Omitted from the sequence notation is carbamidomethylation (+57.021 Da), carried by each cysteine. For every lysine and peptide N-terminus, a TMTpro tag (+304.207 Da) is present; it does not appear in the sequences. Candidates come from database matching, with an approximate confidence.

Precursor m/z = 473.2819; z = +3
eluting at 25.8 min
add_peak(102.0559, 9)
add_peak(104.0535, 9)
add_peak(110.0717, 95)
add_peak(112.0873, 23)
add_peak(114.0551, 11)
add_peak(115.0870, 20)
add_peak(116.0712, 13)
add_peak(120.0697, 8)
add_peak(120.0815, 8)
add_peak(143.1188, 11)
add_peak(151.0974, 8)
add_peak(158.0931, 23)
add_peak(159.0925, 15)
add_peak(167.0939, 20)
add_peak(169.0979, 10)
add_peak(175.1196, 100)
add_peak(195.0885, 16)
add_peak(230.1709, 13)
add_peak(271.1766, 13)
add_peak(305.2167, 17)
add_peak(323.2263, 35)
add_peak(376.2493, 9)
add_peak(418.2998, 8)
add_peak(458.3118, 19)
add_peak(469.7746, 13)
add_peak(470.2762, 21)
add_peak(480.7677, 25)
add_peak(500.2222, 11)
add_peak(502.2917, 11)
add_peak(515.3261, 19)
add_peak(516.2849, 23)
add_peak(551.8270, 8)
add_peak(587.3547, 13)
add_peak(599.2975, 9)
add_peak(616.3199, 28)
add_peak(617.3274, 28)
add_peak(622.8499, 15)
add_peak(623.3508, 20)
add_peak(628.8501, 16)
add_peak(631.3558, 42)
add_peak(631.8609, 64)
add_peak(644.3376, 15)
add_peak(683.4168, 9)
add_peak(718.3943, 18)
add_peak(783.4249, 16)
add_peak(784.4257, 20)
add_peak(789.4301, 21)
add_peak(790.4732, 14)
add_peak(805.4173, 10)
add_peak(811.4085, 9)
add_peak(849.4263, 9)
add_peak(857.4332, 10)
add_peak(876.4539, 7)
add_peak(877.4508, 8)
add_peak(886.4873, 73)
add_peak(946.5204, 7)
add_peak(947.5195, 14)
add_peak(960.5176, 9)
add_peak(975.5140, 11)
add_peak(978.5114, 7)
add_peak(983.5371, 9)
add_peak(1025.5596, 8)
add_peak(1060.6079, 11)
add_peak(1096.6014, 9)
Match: ARPAMEAVIR - 99%
Molecular formula: C55[13C]7H109N17[15N]2O16S
Theoretical neutral mass: 1416.8196 Da
Mass error: +3.0 ppm
Source protein: Protein Niban 2 (Niban2, Q8R1F1)
Position in protein: 297-306
Stretches of unproven order: V8-I9
Ion assignments:
ion	m/z
Imm-E	102.0559
Imm-M	104.0535
Imm-R-NH3	112.0873
y1-NH3+	158.0931
y1+	175.1196
y2-NH3+	271.1766
cleaved tag	305.2167
b1+	376.2493
y4+	458.3118
b6++	480.7677
internal-PAMEA	500.2222
b2-NH3+	515.3261
b7++	516.2849
y5+	587.3547
b4-NH3+	683.4168
y6+	718.3943
y7+	789.4301
y8+	886.4873
b6+	960.5176
y9-NH3+	1025.5596

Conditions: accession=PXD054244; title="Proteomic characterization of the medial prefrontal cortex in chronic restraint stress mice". The origin of the sample is Mus musculus. Medial prefrontal cortex lysed in SDS buffer with protease inhibitors, reduced with DTT, alkylated with iodoacetamide, acetone precipitated, digested, TMT labelled; LC-MS/MS on Orbitrap Fusion Lumos. The digestion used trypsin. Which instrument? Orbitrap Fusion Lumos.